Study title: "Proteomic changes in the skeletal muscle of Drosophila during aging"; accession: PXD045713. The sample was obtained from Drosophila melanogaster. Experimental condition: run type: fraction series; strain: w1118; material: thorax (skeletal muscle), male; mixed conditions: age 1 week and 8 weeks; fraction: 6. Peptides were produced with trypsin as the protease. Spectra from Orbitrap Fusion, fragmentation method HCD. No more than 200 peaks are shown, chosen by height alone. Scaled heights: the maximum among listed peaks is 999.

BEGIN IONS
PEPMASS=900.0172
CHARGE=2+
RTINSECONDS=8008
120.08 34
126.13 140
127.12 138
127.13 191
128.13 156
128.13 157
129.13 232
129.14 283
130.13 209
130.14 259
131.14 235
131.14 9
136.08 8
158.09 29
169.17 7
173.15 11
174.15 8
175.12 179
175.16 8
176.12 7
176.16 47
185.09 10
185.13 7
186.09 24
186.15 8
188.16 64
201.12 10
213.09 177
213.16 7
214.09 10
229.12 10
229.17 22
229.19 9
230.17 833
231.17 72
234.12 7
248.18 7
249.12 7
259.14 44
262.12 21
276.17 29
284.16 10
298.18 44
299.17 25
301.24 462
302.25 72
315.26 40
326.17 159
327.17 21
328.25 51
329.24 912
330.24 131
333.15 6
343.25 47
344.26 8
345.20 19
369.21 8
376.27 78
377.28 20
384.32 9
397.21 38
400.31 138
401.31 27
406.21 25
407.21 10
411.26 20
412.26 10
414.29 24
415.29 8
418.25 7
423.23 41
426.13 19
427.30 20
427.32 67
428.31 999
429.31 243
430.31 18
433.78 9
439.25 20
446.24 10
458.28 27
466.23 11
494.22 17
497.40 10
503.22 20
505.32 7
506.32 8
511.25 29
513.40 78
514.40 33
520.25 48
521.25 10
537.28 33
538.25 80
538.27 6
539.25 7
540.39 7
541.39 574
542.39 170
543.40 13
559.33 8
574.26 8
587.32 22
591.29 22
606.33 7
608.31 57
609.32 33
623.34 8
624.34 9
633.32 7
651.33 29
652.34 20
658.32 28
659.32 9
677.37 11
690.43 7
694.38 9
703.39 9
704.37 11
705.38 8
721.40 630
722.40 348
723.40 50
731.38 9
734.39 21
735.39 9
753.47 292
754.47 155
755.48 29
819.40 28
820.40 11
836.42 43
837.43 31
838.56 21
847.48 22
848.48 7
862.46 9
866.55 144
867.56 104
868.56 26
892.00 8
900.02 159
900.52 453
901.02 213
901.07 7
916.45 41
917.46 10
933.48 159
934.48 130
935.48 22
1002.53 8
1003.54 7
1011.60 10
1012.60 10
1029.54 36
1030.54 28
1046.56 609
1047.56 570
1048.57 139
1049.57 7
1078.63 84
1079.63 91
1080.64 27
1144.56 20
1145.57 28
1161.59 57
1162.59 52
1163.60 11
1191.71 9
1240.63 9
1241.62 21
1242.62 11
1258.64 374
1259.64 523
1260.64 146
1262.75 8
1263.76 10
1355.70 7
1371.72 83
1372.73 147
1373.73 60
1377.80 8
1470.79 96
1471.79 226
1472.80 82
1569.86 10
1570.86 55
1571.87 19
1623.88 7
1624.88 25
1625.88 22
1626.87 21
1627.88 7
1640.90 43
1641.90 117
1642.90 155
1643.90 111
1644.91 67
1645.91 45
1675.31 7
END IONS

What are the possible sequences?
(tmt)-VVLPDLPDIANFTR
Confidence: confident

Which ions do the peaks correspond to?
120.08: imm. F; 126.13: reporter ion; 127.12: reporter ion; 127.13: reporter ion; 128.13: reporter ion; 128.13: reporter ion; 129.13: reporter ion; 129.14: reporter ion; 130.13: reporter ion; 130.14: reporter ion; 131.14: reporter ion; 131.14: reporter ion; 158.09: y1-17; 175.12: y1; 176.12: y1+i; 185.09: internal PD-28; 185.13: internal IA; 186.09: internal AN; 201.12: internal DL-28; 213.09: internal PD; 213.16: internal VL; 214.09: internal PD+i; 229.12: internal DL; 230.17: whole tag; 231.17: whole tag+i; 234.12: internal NF-28; 249.12: internal FT; 259.14: y2-17; 262.12: internal NF; 276.17: y2; 299.17: internal IAN; 301.24: a1; 302.25: a1+i; 326.17: internal LPD; 327.17: internal LPD+i; 329.24: b1; 330.24: b1+i; 333.15: internal ANF; 397.21: internal PDIA; 400.31: a2; 401.31: a2+i; 406.21: y3-17; 407.21: y3-17+i; 423.23: y3; 428.31: b2; 429.31: b2+i; 430.31: b2+2i; 439.25: internal LPDL; 446.24: internal IANF; 511.25: internal PDIAN; 513.40: a3; 514.40: a3+i; 520.25: y4-17; 521.25: y4-17+i; 537.28: y4; 538.25: internal PDLPD; 539.25: internal PDLPD+i; 541.39: b3; 542.39: b3+i; 543.40: b3+2i; 591.29: y5-17; 608.31: y5; 609.32: y5+i; 651.33: internal PDLPDI; 652.34: internal PDLPDI+i; 658.32: internal PDIANF; 659.32: internal PDIANF+i; 703.39: y6-18; 704.37: y6-17; 705.38: y6-17+i; 721.40: y6; 722.40: y6+i; 723.40: y6+2i; 753.47: b5; 754.47: b5+i; 755.48: b5+2i; 819.40: y7-17; 820.40: y7-17+i; 836.42: y7; 837.43: y7+i; 838.56: a6; 866.55: b6; 867.56: b6+i; 868.56: b6+2i; 900.02: prec^2; 916.45: y8-17; 917.46: y8-17+i; 933.48: y8; 934.48: y8+i; 935.48: y8+2i; 1029.54: y9-17; 1030.54: y9-17+i; 1046.56: y9; 1047.56: y9+i; 1048.57: y9+2i; 1049.57: y9+3i; 1078.63: b8; 1079.63: b8+i; 1080.64: b8+2i; 1144.56: y10-17; 1145.57: y10-17+i; 1161.59: y10; 1162.59: y10+i; 1163.60: y10+2i; 1191.71: b9; 1240.63: y11-18; 1241.62: y11-17; 1242.62: y11-17+i; 1258.64: y11; 1259.64: y11+i; 1260.64: y11+2i; 1262.75: b10; 1263.76: b10+i; 1371.72: y12; 1470.79: y13